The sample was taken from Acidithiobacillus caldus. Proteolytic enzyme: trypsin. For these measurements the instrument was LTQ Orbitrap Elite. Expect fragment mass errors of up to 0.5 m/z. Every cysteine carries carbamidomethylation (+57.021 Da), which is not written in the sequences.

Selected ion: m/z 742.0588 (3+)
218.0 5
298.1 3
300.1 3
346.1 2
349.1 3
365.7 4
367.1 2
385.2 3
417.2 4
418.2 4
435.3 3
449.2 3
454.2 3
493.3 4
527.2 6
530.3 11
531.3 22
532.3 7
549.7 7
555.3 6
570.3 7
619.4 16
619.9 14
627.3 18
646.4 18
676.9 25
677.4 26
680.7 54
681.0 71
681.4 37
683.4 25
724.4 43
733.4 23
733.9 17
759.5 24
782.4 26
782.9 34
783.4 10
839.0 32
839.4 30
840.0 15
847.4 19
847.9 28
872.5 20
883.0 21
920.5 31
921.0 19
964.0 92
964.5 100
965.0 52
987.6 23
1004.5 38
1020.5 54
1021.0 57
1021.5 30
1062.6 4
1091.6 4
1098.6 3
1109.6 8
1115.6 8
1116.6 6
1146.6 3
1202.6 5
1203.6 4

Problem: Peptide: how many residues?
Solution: Peptide length = 20 residues.

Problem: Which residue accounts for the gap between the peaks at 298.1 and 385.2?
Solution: The spacing of 87.1 matches serine (S), whose residue mass is 87.0.

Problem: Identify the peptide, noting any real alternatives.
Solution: ALLSYLHSSHQDLLDALEAK
Probability correct: 99%

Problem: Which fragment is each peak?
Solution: 218.0: y2; 298.1: b3; 385.2: b4; 530.3: b5-H2O; 531.3: y5; 532.3: y5 isotope; 555.3: b10++; 619.4: b11++; 646.4: y6; 676.9: b12++; 681.0: y18+++; 724.4: b13-H2O++; 733.4: b13++; 759.5: y7; 782.4: y14++; 839.0: y15++; 847.9: b15++; 872.5: y8; 883.0: b16++; 920.5: y16++; 964.0: y17++; 987.6: y9; 1020.5: y18++; 1091.6: b10-H2O; 1098.6: y10-NH3; 1109.6: b10; 1115.6: y10; 1116.6: y10 isotope

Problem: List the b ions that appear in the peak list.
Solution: b3, b4, b10, b11, b12, b13, b15 and b16.

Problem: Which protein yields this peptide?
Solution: ATP synthase subunit alpha (atpA, A0A1E7YX58), residues 471 to 490.